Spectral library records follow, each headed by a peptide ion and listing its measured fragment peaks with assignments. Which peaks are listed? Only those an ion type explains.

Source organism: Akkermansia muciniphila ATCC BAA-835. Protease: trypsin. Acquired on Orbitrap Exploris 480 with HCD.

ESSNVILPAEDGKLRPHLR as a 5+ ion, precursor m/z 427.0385
102.055 : 5% (a1), 175.119 : 12% (y1), 400.147 : 9% (b4-H2O),
418.157 : 6% (b4), 463.597 : 100% (y12+++), 488.812 : 22% (y8++),
499.215 : 18% (b5-H2O), 501.294 : 7% (y13+++), 517.225 : 19% (b5),
546.326 : 14% (y9++), 602.332 : 5% (y10-NH3++), 610.847 : 34% (y10++),
630.309 : 5% (b6), 637.856 : 5% (y11-NH3++), 646.366 : 67% (y11++),
694.892 : 28% (y12++)
Confidence: 0.99